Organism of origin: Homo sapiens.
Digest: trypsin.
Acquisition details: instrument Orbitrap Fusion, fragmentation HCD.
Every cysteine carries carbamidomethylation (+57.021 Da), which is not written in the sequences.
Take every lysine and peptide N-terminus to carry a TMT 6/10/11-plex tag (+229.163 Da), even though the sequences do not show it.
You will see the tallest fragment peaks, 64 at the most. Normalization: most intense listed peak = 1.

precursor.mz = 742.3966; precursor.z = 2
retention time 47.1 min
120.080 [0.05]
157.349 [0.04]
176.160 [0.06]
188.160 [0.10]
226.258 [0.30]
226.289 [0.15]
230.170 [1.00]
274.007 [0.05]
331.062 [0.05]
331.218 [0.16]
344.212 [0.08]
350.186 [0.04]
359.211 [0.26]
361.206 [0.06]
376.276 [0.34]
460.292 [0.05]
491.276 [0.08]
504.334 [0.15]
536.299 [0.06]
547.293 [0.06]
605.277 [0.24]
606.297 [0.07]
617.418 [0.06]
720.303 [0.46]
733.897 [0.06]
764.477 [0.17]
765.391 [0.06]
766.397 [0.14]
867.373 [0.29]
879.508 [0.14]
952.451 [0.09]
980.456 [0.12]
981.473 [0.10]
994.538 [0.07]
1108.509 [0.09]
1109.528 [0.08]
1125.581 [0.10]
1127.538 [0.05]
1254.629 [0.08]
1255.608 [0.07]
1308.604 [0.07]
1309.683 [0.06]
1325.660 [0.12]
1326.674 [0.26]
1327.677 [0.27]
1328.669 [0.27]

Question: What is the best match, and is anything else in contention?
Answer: EMDDFLQK [99%]

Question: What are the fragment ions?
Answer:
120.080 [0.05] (immonium F)
157.349 [0.04] (?)
176.160 [0.06] (?)
188.160 [0.10] (?)
226.258 [0.30] (?)
226.289 [0.15] (?)
230.170 [1.00] (intact tag)
274.007 [0.05] (?)
331.062 [0.05] (?)
331.218 [0.16] (a1)
344.212 [0.08] (?)
350.186 [0.04] (?)
359.211 [0.26] (b1)
361.206 [0.06] (?)
376.276 [0.34] (y1)
460.292 [0.05] (?)
491.276 [0.08] (?)
504.334 [0.15] (y2)
536.299 [0.06] (?)
547.293 [0.06] (?)
605.277 [0.24] (b3)
606.297 [0.07] (?)
617.418 [0.06] (y3)
720.303 [0.46] (b4)
733.897 [0.06] (?)
764.477 [0.17] (y4)
765.391 [0.06] (?)
766.397 [0.14] (?)
867.373 [0.29] (b5)
879.508 [0.14] (y5)
952.451 [0.09] (?)
980.456 [0.12] (b6)
981.473 [0.10] (?)
994.538 [0.07] (y6)
1108.509 [0.09] (b7)
1109.528 [0.08] (?)
1125.581 [0.10] (y7)
1127.538 [0.05] (?)
1254.629 [0.08] (?)
1255.608 [0.07] (?)
1308.604 [0.07] (?)
1309.683 [0.06] (?)
1325.660 [0.12] (?)
1326.674 [0.26] (?)
1327.677 [0.27] (?)
1328.669 [0.27] (?)

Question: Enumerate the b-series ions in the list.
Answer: b1, b3, b4, b5, b6 and b7.

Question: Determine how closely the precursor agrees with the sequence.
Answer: By calculation the m/z is 742.3970, which means an error of -0.5 ppm.

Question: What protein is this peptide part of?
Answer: Phosphomannomutase 2 (PMM2, O15305), residues 27 to 34.